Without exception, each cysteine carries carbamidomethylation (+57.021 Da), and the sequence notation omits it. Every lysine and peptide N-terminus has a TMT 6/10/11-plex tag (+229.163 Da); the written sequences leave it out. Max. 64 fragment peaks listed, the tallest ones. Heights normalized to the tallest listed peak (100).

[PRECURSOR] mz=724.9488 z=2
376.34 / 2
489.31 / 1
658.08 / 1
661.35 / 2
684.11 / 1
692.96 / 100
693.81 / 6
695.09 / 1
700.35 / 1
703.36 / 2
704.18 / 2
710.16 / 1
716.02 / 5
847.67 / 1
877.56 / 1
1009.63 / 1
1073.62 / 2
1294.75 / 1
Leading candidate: TLQQM(ox)LLK
Assignment confidence: high
Modifications: oxidation on M5; Elemental formula: C59[13C]8H119N13[15N]2O17S; Precursor error: -0.5 ppm; Backbone bonds with an ion: 3 of 7; Protein match: Inositol 1,4,5-trisphosphate-gated calcium channel ITPR3 (ITPR3, Q14573); Protein positions: 1668-1675; Observed mass: 1447.883 Da
Peaks accounted for:
  376.34 y1
  489.31 y2
  700.35 b4
  716.02 precursor-H2O(2+)
  1073.62 b7

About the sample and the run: Source organism: Homo sapiens. Sample details: fraction: 17. Proteins were subjected to digestion with trypsin. Data were collected with CID fragmentation on Orbitrap Fusion Lumos. Fragments were measured at unit resolution, so match them within 0.5 m/z.